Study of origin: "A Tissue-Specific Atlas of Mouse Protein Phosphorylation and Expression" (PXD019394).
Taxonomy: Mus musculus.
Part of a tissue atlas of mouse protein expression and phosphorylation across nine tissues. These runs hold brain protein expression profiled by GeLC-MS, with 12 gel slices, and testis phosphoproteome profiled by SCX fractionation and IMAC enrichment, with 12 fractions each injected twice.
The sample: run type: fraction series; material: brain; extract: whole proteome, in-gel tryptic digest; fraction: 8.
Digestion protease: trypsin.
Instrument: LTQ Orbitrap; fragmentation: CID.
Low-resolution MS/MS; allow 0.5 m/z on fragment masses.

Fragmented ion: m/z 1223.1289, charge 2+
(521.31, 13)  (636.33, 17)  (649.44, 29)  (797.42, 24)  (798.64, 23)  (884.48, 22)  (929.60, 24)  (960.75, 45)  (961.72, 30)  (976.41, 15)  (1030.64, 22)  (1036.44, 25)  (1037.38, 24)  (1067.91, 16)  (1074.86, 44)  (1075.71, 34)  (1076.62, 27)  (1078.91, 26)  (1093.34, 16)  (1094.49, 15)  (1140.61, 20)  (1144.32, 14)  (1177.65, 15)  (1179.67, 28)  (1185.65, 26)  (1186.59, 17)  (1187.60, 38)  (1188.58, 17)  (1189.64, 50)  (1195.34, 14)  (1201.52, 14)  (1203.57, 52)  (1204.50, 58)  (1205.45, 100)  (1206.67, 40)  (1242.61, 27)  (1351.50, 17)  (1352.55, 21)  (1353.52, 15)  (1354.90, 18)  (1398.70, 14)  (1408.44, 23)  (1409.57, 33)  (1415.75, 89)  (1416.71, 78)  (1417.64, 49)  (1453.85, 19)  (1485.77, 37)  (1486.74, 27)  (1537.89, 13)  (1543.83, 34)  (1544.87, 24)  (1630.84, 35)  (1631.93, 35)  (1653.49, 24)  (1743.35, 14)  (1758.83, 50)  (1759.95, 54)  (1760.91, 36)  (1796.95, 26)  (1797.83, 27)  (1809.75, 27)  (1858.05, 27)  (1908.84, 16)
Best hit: GTMGLQVGASKPDENPTINLQFK
Assignment confidence: very high
Formula: C106H173N29O35S
Calculated mass: 2444.2370 Da
Error: +2.6 ppm
Explained intensity: 46%
Bonds covered: 9 of 22
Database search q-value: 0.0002
Protein match: AP-3 complex subunit mu-2 (Ap3m2, Q8R2R9)
Position in protein: 356-378
Observed mass: 2444.243 Da
Residues whose order the peaks leave open: G1-T2, M3-Q6, G8-A9, P12-D13, E14-N15, P16-I18, N19-K23
Peak identities: 649.44 -> y5, 797.42 -> b9-H2O, 884.48 -> b10-H2O, 929.60 -> y17++, 960.75 -> y8, 961.72 -> y8 13C, 1030.64 -> b11, 1144.32 -> y21++, 1185.65 -> y10-H2O or y22-H2O++, 1203.57 -> y10, 1242.61 -> b13, 1398.70 -> y12-NH3, 1415.75 -> y12, 1416.71 -> y12 13C, 1485.77 -> b15, 1486.74 -> b15 13C, 1543.83 -> y13, 1544.87 -> y13 13C, 1630.84 -> y14, 1631.93 -> y14 13C, 1758.83 -> y16, 1759.95 -> y16 13C, 1796.95 -> b18, 1797.83 -> b18 13C, 1858.05 -> y17